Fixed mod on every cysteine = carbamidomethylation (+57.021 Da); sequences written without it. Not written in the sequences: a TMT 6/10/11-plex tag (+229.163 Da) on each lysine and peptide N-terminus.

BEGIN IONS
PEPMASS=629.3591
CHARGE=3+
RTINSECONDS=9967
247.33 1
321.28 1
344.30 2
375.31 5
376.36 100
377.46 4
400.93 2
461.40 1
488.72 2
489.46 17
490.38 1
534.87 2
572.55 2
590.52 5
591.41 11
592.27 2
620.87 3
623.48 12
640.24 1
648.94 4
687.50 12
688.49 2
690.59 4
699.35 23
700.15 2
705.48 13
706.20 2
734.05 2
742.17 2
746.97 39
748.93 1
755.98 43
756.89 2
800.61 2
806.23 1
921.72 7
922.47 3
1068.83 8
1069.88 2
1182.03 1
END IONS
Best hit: FLNTTDFLDTIK, 99%
Chemical formula: C82[13C]8H142N16[15N]2O25 | Monoisotopic mass: 1885.0603 Da | Error: -2.5 ppm | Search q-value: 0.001 | Protein match: Isocitrate dehydrogenase [NADP], mitochondrial (Idh2, P54071) | Position in protein: 431-442 | Species: Mus musculus | Neutral mass: 1885.055 Da | Residues whose order the peaks leave open: F1-D6, L8-D9
Peak identities:
m/z 376.36: y_1
m/z 489.46: y_2
m/z 534.87: b_7++
m/z 590.52: y_3
m/z 591.41: y_8++ or b_8++
m/z 623.48: precursor-H2O+++
m/z 648.94: b_9++
m/z 687.50: b_4-H2O or y_4-H2O
m/z 699.35: b_10++ or y_10++
m/z 705.48: y_4 or b_4
m/z 800.61: y_5-H2O
m/z 921.72: b_6
m/z 1068.83: b_7
m/z 1069.88: b_7 isotope

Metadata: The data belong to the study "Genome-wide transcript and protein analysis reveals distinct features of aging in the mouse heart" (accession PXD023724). The sample was taken from Mus musculus. Experimental condition: strain: Diversity Outbred; material: heart; mixed in run: 10 mice of ages 6, 12 and 18 months, both sexes. The peptides come from proteins digested with trypsin. How were the spectra acquired? On Orbitrap Fusion, using CID. Expect fragment mass errors of up to 0.5 m/z.